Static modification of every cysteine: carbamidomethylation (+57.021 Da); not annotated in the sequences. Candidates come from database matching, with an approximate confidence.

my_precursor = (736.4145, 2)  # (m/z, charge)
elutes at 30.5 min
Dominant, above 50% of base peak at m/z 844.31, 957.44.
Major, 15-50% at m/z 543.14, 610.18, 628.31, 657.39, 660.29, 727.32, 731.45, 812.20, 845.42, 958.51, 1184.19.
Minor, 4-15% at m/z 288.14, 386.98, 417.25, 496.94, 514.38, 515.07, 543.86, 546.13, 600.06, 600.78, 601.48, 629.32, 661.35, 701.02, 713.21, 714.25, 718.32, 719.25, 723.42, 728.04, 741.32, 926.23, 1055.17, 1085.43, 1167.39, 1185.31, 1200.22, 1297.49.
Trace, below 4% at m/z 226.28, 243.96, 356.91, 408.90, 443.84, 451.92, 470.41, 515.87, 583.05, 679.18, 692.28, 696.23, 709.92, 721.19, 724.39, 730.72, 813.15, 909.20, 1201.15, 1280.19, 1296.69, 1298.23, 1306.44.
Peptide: ASIDKILANEEIR
Estimated probability: 0.99
PTMs: none | Monoisotopic mass: 1470.8042 Da | Explained intensity: 76% | From protein: DNA gyrase subunit B (gyrB, A0A2T5IIJ3) | Residues: 467-479 | Protein's organism: Trichococcus patagoniensis
Ions assigned: 288.14 (y2) | 417.25 (y3) | 546.13 (y4) | 660.29 (y5) | 731.45 (y6) | 844.31 (y7) | 957.44 (y8) | 1085.43 (y9) | 543.14 (y9²⁺) | 600.78 (y10²⁺) | 657.39 (y11²⁺) | 386.98 (b4) | 515.07 (b5) | 628.31 (b6) | 741.32 (b7) | 812.20 (b8) | 926.23 (b9) | 1297.49 (b12) | 714.25 (y6-NH3) | 1296.69 (y11-NH3) | 610.18 (b6-H2O) | 723.42 (b7-H2O) | 1167.39 (b11-NH3) | 243.96 (a3) | 727.32 (prec-H2O²⁺) | 515.87 (b5 iso1) | 629.32 (b6 iso1) | 661.35 (y5 iso1) | 813.15 (b8 iso1) | 845.42 (y7 iso1) | 958.51 (y8 iso1)

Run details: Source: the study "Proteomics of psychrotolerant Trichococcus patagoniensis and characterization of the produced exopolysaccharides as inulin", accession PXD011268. Sample organism: Trichococcus patagoniensis. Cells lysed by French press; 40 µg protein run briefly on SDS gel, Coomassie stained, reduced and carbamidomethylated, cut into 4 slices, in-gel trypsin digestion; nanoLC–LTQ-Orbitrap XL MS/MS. Sample details: strain: DSM 18806T; material: cells; treatment: growth at 0 °C; extract: French press lysate, in-gel tryptic digest; fraction: gel slice b. The digesting enzyme was trypsin. Note that fragmentation was by CID. Expect fragment mass errors of up to 0.5 m/z.